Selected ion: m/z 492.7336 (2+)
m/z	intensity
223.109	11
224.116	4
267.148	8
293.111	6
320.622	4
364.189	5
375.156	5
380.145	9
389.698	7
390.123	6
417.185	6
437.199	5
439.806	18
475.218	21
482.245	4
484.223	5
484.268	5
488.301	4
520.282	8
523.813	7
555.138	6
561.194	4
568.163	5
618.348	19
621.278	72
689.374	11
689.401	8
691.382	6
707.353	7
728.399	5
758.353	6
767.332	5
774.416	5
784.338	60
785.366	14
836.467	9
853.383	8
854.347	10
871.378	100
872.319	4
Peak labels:
internal-YE	293.111
b3	364.189
internal-SYE	380.145
b4-H2O	475.218
precursor-NH3 2+	484.223
y4	621.278
y5-NH3	767.332
y5	784.338
y6-NH3	854.347
y6	871.378
Likeliest peptide: LSYEMWR
P(correct): 90%
Chemical formula: C45H65N11O12S; Share of listed intensity explained: 57%; Cleavages seen: 3 of 6; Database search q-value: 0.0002; Source protein: Conserved hypothetical cytosolic protein (CCNA_01109, A0A0H3C8N6); Neutral mass: 983.453 Da; Order not fixed by the main ion series: E4-R7

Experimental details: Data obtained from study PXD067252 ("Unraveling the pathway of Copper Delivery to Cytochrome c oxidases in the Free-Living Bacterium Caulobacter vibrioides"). Source species: Caulobacter vibrioides NA1000. Digestion was done with trypsin. Acquisition was done on timsTOF Pro.